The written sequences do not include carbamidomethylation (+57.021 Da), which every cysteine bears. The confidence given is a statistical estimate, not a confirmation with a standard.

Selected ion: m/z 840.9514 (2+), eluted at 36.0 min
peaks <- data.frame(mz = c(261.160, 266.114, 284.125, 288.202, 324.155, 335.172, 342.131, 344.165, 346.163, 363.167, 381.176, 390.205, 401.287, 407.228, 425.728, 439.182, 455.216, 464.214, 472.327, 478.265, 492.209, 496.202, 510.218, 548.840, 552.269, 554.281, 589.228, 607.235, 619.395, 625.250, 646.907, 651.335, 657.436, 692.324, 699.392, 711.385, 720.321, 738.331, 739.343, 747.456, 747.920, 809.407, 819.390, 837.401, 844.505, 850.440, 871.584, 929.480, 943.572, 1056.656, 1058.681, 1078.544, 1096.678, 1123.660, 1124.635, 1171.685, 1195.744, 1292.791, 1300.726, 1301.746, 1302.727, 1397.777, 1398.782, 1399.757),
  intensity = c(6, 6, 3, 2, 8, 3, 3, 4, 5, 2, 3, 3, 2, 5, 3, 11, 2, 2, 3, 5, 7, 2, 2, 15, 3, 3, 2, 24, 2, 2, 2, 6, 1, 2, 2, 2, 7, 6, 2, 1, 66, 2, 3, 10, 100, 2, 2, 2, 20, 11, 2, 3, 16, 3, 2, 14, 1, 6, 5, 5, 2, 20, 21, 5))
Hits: {"EGPPEDLVPQFALIR": "99%"}
Modified residues: none
Error: -0.0 ppm
Explained intensity: 77%
Backbone bonds with an ion: 12 of 14
From protein: DNA polymerase I (polA, Q1D7R1)
Location: 86-100
Organism: Myxococcus xanthus
Observed mass: 1679.888 Da
Order not fixed by the main ion series: E1-G2, I14-R15
Identified fragments: 844.505 [y7] | 747.920 [y13²⁺] | 607.235 [b6-H2O] | 1398.782 [y12 iso1] | 1397.777 [y12] | 943.572 [y8] | 1171.685 [y10] | 439.182 [internal PPED] | 1056.656 [y9] | 837.401 [b8] | 324.155 [internal PPE] | 720.321 [b7-H2O] | 492.209 [b5-H2O] | 651.335 [internal PPEDLV] | 738.331 [b7] | 266.114 [b3-H2O] | 1300.726 [y11] | 552.269 [internal PPEDL] | 342.131 [internal PED] | 284.125 [b3] | 472.327 [y4] | 819.390 [b8-H2O] | 381.176 [b4] | 554.281 [internal PEDLV] | 363.167 [b4-H2O] | 288.202 [y2] | 699.392 [y12²⁺] | 619.395 [y5] | 625.250 [b6] | 809.407 [a8] | 455.216 [internal PEDL] | 401.287 [y3] | 510.218 [b5] | 747.456 [y6]

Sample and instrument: Taxonomy: Myxococcus xanthus DK 1622. The sample: strain: DK1622 background; material: cells. Digestion of the proteins employed trypsin. Mass spectrometer Orbitrap Exploris 480, fragmentation HCD.